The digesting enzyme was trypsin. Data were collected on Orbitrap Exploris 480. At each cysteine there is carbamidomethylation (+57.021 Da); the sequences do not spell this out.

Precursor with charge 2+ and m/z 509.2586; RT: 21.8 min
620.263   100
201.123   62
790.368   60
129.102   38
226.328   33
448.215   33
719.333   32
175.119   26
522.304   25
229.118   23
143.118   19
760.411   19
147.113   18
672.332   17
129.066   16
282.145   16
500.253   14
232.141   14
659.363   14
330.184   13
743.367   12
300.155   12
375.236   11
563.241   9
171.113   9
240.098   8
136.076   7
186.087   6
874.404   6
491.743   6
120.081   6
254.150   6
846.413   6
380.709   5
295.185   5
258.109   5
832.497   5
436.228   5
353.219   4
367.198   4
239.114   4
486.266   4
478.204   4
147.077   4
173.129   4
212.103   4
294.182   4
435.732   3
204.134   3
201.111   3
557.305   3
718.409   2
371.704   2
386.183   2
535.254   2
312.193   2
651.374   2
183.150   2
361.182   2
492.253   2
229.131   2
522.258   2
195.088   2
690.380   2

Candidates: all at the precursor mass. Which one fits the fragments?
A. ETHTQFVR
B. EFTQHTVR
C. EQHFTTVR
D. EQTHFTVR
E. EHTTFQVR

Choose D, EQTHFTVR. Matched b and y ions stand at 1 for A, 2 for B, 5 for C, 8 for D and 1 for E.

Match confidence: 99%
Matched peaks:
175.12  y1 +R
375.24  y3 +TV
522.30  y4 +F
659.36  y5 +H
330.18  y5++
760.41  y6 +T
380.71  y6++
258.11  b2 +EQ
371.70  y6-H2O++
435.73  y7-H2O++
436.23  y7-NH3++
240.10  b2-H2O
478.20  b4-H2O
500.25  prec-H2O++
386.18  internal-THF
120.08  imm. F
Apparently also in the isolation window: EVAVGDSEGR, charge 2, m/z 509.74; its peaks: b2 229.12, y2 232.14, b3 300.16, y3 361.18, y4 448.22, y5 563.24, y6 620.26, y7 719.33, y8 790.37